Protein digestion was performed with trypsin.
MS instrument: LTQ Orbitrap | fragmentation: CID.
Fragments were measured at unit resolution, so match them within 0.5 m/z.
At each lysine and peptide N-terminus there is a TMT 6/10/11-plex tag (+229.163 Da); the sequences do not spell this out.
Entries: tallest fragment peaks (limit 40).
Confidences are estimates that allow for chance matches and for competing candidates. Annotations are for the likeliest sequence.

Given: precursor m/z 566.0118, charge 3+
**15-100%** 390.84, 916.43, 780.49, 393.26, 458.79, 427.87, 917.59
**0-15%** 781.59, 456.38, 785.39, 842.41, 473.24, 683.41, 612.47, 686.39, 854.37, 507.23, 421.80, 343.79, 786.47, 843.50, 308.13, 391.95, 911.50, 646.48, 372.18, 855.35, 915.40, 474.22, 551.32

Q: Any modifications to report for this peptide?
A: No reportable modification.

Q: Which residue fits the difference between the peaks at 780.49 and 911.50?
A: The step is 131.01; methionine (M) has residue mass 131.04 and matches it.

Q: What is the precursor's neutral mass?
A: It is 1695.014 Da, since (m/z − 1.00728) × 3 gives that value.

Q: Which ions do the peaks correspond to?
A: {"y5 2+": 390.84, "b7": 916.43, "y5": 780.49, "b6 2+": 393.26, "b7 2+": 458.79, "b7 M+1": 917.59, "y5 M+1": 781.59, "y6 2+": 456.38, "b6": 785.39, "y2": 473.24, "y4": 683.41, "b10 2+": 612.47, "b5": 686.39, "b8 2+": 507.23, "b6 M+1": 786.47, "y6": 911.50, "y2 M+1": 474.22}

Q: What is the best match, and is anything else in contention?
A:
* ASAQVVMPPIPK 99%

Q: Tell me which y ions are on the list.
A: y2, y4, y5 and y6.